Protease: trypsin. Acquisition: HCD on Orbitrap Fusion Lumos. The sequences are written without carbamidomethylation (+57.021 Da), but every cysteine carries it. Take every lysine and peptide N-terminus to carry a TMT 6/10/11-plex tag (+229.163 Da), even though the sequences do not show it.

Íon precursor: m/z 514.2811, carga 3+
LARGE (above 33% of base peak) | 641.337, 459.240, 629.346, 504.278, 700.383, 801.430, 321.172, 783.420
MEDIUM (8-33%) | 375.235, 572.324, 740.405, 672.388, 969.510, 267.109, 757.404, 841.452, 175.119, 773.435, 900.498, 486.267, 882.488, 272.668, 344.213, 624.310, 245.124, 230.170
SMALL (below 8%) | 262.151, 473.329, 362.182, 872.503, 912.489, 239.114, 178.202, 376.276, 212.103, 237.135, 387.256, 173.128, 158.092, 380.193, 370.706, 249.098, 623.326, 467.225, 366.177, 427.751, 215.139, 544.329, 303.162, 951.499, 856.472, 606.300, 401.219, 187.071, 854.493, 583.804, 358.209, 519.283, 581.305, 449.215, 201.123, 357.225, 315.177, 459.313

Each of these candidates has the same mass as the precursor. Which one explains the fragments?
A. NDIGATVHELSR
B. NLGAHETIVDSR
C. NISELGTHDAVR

Choice A (NDIGATVHELSR). The b and y ion matches total 20 for A, 3 for B and 3 for C.

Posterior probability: 99%
Explained peaks: {"y5+": 641.337, "b2+": 459.240, "b4+": 629.346, "y4+": 504.278, "b5+": 700.383, "b6+": 801.430, "y5++": 321.172, "b6-H2O+": 783.420, "y3+": 375.235, "b3+": 572.324, "y6+": 740.405, "a5+": 672.388, "y9+": 969.510, "internal HE": 267.109, "y7+": 841.452, "y1+": 175.119, "a6+": 773.435, "b7+": 900.498, "y4-H2O+": 486.267, "b7-H2O+": 882.488, "b1+": 344.213, "y5-NH3+": 624.310, "y2-NH3+": 245.124, "intact tag": 230.170, "y2+": 262.151, "internal HEL-H2O": 362.182, "a7+": 872.503, "y8+": 912.489, "internal HE-CO": 239.114, "internal VH": 237.135, "internal TV-CO": 173.128, "y1-NH3+": 158.092, "internal HEL": 380.193, "y6++": 370.706, "internal HE-H2O": 249.098, "y5-H2O+": 623.326, "internal TVHE": 467.225, "internal VHE": 366.177, "a3+": 544.329, "y9-H2O+": 951.499, "b9++": 583.804, "y3-NH3+": 358.209, "b8++": 519.283, "internal TV": 201.123, "y3-H2O+": 357.225}